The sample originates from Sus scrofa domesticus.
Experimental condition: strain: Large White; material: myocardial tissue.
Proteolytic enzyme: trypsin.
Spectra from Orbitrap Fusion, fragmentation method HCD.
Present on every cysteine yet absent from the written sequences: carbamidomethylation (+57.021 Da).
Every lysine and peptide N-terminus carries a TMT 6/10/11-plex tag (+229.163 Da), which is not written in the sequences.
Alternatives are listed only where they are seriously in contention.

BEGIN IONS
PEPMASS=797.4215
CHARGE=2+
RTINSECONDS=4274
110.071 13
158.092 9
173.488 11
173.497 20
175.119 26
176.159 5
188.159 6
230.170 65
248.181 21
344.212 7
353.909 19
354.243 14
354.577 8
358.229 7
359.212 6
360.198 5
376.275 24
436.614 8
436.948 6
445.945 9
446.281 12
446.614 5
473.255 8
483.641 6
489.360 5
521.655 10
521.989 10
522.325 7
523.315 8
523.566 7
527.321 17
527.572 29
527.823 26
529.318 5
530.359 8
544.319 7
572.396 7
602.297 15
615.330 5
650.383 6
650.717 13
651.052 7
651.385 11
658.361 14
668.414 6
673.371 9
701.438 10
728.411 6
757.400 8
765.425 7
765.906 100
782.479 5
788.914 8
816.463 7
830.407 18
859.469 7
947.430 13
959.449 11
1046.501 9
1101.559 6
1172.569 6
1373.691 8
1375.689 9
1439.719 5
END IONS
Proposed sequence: QQELYSELQAR 70%; alternatively QDEASSEEIK 5%
Neutral mass: 1592.828 Da
Labelled peaks, assuming the first: {"175.119": "y1", "358.229": "b1", "615.330": "b3", "728.411": "b4", "158.092": "y1-NH3", "788.914": "precursor-NH3 2+", "230.170": "whole tag"}